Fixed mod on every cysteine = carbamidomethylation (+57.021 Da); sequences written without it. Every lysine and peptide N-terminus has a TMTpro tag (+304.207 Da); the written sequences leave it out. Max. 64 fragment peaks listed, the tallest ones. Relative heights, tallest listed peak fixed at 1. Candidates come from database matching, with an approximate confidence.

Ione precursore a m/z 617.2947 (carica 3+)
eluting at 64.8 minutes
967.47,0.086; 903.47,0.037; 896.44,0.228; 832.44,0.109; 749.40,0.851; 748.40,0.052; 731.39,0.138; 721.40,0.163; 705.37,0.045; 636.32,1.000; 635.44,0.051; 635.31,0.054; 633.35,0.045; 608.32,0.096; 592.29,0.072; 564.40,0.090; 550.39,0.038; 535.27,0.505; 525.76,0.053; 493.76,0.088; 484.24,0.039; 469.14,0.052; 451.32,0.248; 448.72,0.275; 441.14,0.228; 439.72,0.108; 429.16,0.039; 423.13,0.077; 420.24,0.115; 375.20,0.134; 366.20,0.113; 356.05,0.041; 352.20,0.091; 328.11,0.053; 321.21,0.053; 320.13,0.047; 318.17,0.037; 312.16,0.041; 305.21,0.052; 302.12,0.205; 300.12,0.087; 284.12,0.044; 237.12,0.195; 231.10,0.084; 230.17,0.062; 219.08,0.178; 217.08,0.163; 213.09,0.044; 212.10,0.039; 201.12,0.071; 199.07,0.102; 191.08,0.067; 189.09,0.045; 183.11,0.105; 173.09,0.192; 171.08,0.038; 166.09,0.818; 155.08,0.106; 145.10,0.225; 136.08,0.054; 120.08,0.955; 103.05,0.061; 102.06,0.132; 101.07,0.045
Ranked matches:
#1 DDTIM[+15.9949]ATESEVTAF 0.99
Modified residues: oxidation on M5
Molecular formula: C72[13C]7H125N15[15N]2O31S
Intensity explained: 73%
Cleavages seen: 8 of 13
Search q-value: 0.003
Species: Homo sapiens
Specificity: one end was not made by the enzyme
Order not fixed by the main ion series: T7-T12
Peak assignments: imm(E) at 102.06, imm(F) at 120.08, internal AT-CO at 145.10, internal AT-H2O at 155.08, y1 at 166.09, internal AT at 173.09, internal VT-H2O at 183.11, internal DT-CO at 189.09, internal M[+15.9949]A-CO at 191.08, internal DT-H2O at 199.07, internal VT at 201.12, internal TE-H2O at 213.09, internal DT at 217.08, internal M[+15.9949]A at 219.08, internal TE at 231.10, y2 at 237.12, internal M[+15.9949]AT-H2O at 302.12, intact tag at 305.21, internal M[+15.9949]AT at 320.13, b1 at 420.24, b2 at 535.27, a3 at 608.32, b3 at 636.32, a4 at 721.40, b4-H2O at 731.39, b4 at 749.40, b5-CH4SO at 832.44, b5 at 896.44, b6-CH4SO at 903.47, b6 at 967.47

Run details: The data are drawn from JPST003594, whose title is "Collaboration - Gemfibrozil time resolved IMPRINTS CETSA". The sample was prepared from Homo sapiens. The sample: strain: PC3; fraction: 18. Protein cleavage by trypsin. The spectra come from Q Exactive, and fragmentation was by HCD.